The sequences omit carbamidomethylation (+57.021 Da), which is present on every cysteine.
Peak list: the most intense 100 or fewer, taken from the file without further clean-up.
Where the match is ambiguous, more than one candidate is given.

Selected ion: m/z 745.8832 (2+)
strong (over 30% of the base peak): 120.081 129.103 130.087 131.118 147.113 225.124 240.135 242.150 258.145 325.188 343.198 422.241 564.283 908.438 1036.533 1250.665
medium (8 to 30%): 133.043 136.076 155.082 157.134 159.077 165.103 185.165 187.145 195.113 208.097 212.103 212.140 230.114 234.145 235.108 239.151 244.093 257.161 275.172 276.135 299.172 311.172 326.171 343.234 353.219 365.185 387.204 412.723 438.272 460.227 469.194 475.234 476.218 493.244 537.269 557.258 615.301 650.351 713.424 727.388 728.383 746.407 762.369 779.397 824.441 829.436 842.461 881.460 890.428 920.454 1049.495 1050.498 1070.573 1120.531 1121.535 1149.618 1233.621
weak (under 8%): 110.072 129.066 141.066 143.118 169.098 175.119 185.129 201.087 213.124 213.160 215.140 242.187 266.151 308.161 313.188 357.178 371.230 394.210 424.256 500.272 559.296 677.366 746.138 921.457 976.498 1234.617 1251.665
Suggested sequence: GTVLAEDQLAQMSK
Reliability: 0.99
Mods: none | Calculated monoisotopic mass: 1489.7446 Da | Matched intensity: 34% | Cleavages seen: 11 of 13 | From protein: Vacuolar-sorting protein SNF8 (Snf8, Q9CZ28) | Taxon: Mus musculus | Order not shown by the fragments: G1-T2, D7-Q8
Ions assigned: 129.103 (y1-H2O); 130.087 (y1-NH3); 141.066 (b2-H2O); 147.113 (y1); 159.077 (b2); 234.145 (y2); 240.135 (b3-H2O); 258.145 (b3); 313.188 (internal-QLA); 343.234 (a4); 353.219 (b4-H2O); 357.178 (internal-DQL); 365.185 (y3); 371.230 (b4); 394.210 (y7-H2O^2+); 424.256 (b5-H2O); 475.234 (y4-H2O); 476.218 (y4-NH3); 493.244 (y4); 564.283 (y5); 677.366 (y6); 920.454 (y8); 921.457 (y8 isotope); 1049.495 (y9); 1050.498 (y9 isotope); 1120.531 (y10); 1121.535 (y10 isotope); 1233.621 (y11); 1234.617 (y11 isotope)

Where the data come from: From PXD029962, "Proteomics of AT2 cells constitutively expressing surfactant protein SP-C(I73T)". Species of origin: Mus musculus. Proteins were cut into peptides with trypsin. Instrument: Q Exactive HF, HCD.